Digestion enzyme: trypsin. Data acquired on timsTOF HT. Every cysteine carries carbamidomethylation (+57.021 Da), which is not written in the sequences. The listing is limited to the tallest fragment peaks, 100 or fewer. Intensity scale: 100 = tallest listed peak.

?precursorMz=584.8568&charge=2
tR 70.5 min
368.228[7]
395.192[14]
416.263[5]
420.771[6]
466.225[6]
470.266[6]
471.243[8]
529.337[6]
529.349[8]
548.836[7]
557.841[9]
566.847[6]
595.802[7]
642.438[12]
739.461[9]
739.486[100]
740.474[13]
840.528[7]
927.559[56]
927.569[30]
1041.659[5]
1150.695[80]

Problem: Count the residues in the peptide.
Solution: Peptide length = 10 residues.

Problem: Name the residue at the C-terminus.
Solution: R = arginine.

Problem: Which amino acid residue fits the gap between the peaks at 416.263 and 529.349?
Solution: The spacing comes out at 113.086. That corresponds to leucine or isoleucine (L/I), residue mass 113.084.

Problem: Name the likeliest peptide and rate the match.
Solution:
1) QISTPLLQLR | 0.99

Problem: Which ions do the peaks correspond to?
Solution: {"416.263": "y3", "420.771": "y7^2", "529.349": "y4", "642.438": "y5", "739.486": "y6", "840.528": "y7", "927.559": "y8"}

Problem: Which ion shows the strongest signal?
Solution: That's y6 at m/z 739.486, in other words the last 6 residues (PLLQLR), charge 1+.

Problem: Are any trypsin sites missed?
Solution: None.